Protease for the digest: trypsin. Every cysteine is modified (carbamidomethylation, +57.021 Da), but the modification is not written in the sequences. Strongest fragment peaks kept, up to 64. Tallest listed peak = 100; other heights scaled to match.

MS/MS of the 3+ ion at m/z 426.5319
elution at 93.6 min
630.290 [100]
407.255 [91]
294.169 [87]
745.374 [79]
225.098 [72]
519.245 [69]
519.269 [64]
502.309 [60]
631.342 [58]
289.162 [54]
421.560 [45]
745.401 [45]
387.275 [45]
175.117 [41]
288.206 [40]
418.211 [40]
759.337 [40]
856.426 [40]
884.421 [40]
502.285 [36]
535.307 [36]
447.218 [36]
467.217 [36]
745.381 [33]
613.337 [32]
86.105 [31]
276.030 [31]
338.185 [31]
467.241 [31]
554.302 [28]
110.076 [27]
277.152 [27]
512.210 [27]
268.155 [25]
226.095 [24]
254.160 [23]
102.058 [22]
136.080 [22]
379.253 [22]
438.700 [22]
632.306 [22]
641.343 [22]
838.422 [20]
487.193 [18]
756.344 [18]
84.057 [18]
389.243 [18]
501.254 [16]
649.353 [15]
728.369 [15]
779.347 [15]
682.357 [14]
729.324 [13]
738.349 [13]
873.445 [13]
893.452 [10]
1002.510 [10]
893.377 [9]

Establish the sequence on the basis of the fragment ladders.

The precursor ion at m/z 426.5319 carries charge 3+, so its neutral mass is 1276.574 Da.

y series | from C-terminus | start H2O + H+ (19.018):
y1 175.117: +156.099 = R
y2 289.162: +114.045 = N
y3 418.211: +129.049 = E
y4 519.245: +101.034 = T
Whole peptide (MH+) minus the last y ion: 758.34 = unidentified residues

With a proton (1.007) as the starting point, the b ladder from the N-terminus reads:
b2 225.098: +224.091 = a gap (could be H + S, in either order)
b3 338.185: +113.087 = L/I
b4 467.217: +129.032 = E
b5 630.290: +163.073 = Y
b6 759.337: +129.047 = E

So far the sequence reads <gap 224.091>LEYETENR, with masses in place of the unread parts. Any L could be I.

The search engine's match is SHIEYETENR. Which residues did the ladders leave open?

224.091: SH, 224.091 by calculation
Peptide mass: 1276.568 Da (calculated).

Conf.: probable, 90%
Fragment annotation:
| m/z | ion |
|---|---|
| 175.12 | y1 |
| 225.10 | b2 |
| 289.16 | y2 |
| 338.19 | b3 |
| 418.21 | y3 |
| 467.22 | b4 |
| 519.25 | y4 |
| 630.29 | b5 |
| 759.34 | b6 |